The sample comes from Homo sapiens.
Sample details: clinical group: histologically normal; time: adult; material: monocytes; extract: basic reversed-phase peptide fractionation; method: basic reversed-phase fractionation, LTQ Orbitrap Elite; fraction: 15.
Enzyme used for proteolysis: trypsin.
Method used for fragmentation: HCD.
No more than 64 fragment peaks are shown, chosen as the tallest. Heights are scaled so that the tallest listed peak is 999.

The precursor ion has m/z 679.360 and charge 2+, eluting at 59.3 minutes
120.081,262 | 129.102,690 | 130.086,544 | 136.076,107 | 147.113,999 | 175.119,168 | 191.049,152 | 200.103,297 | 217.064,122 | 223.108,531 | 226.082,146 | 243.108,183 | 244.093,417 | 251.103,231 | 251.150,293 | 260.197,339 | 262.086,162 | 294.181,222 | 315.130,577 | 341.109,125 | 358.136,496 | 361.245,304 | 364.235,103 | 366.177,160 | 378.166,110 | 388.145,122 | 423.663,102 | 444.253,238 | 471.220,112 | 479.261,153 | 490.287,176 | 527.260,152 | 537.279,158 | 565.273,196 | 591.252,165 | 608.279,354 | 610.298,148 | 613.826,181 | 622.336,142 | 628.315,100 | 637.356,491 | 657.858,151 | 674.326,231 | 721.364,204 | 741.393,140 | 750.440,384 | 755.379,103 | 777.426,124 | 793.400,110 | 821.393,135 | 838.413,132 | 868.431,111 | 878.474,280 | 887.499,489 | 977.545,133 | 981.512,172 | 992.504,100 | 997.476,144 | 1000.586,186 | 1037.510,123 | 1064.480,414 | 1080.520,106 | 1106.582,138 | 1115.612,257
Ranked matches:
1. [Carbamyl]-AQDLHLFETLK | 99%
Formula: C61H96N16O19; Explained intensity: 61%; Stretches of unproven order: none
Identified fragments:
120.081,262 immonium F | 129.102,690 y(1)-H2O | 130.086,544 y(1)-NH3 | 136.076,107 unknown | 147.113,999 y(1) | 175.119,168 unknown | 191.049,152 unknown | 200.103,297 unknown | 217.064,122 unknown | 223.108,531 unknown | 226.082,146 b(2)-NH3 | 243.108,183 b(2) | 244.093,417 internal-QD | 251.103,231 unknown | 251.150,293 internal-LH | 260.197,339 y(2) | 262.086,162 unknown | 294.181,222 unknown | 315.130,577 unknown | 341.109,125 b(3)-NH3 | 358.136,496 b(3) | 361.245,304 y(3) | 364.235,103 internal-LHL | 366.177,160 internal-DLH | 378.166,110 internal-FET | 388.145,122 unknown | 423.663,102 unknown | 444.253,238 y(7)^2 | 471.220,112 b(4) | 479.261,153 internal-DLHL | 490.287,176 y(4) | 527.260,152 internal-HLFE | 537.279,158 unknown | 565.273,196 unknown | 591.252,165 b(5)-NH3 | 608.279,354 b(5) | 610.298,148 unknown | 613.826,181 y(10)-NH3^2 | 622.336,142 y(10)^2 | 628.315,100 unknown | 637.356,491 y(5) | 657.858,151 unknown | 674.326,231 unknown | 721.364,204 b(6) | 741.393,140 unknown | 750.440,384 y(6) | 755.379,103 unknown | 777.426,124 unknown | 793.400,110 unknown | 821.393,135 unknown | 838.413,132 unknown | 868.431,111 b(7) | 878.474,280 unknown | 887.499,489 y(7) | 977.545,133 unknown | 981.512,172 unknown | 992.504,100 unknown | 997.476,144 b(8) | 1000.586,186 y(8) | 1037.510,123 unknown | 1064.480,414 unknown | 1080.520,106 b(9)-H2O | 1106.582,138 unknown | 1115.612,257 y(9)